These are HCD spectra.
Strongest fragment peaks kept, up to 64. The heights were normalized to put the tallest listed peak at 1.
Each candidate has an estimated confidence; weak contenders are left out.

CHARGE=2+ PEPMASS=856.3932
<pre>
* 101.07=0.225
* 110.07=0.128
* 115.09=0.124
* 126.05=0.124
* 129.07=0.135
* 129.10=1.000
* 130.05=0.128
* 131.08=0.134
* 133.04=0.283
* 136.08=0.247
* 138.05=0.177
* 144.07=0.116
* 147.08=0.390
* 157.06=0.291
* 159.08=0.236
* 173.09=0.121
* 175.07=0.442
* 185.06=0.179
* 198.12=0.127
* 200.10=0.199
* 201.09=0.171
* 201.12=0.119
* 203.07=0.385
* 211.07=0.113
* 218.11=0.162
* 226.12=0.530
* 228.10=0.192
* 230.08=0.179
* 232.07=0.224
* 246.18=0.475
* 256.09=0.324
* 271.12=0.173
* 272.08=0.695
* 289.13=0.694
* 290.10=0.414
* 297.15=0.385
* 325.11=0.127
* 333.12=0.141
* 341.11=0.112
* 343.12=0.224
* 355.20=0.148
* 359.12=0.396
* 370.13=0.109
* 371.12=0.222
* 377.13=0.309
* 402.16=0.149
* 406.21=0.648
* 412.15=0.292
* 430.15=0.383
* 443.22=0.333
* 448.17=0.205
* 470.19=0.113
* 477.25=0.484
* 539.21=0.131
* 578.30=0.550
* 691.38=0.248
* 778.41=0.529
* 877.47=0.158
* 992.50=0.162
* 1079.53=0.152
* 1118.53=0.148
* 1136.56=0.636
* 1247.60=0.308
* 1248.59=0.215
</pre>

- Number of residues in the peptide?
  The peptide has 17 residues.

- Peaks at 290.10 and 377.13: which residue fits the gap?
  Here the gap is 87.03, a match for serine (S) with its residue mass of 87.03.

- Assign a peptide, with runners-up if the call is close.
  SSDSAQGSDVSLTAC[+57.0215]KV
Confidence: high

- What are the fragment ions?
  101.07: immonium Q; 131.08: internal SA-CO; 133.04: immonium C(cam); 147.08: a(2)+; 157.06: b(2)-H2O+; 159.08: internal SA; 173.09: internal TA; 175.07: b(2)+; 185.06: internal SD-H2O; 200.10: internal AQ; 201.12: internal SL; 203.07: internal SD; 232.07: internal AC[+57.0215]; 246.18: y(2)+; 272.08: b(3)-H2O+; 289.13: internal C[+57.0215]K; 290.10: b(3)+; 333.12: internal TAC[+57.0215]; 359.12: b(4)-H2O+; 377.13: b(4)+; 402.16: internal DSAQ; 406.21: y(3)+; 430.15: b(5)-H2O+; 448.17: b(5)+; 477.25: y(4)+; 578.30: y(5)+; 691.38: y(6)+; 778.41: y(7)+; 877.47: y(8)+; 992.50: y(9)+; 1079.53: y(10)+; 1118.53: y(11)-H2O+; 1136.56: y(11)+; 1247.60: y(12)-NH3+

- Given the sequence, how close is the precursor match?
  Using the theoretical m/z of 856.3938, one obtains an error of -0.7 ppm.

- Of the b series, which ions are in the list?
  b2, b3, b4 and b5.

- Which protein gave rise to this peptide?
  HLA class I histocompatibility antigen, A alpha chain (HLA-A, P04439), residues 349 to 365.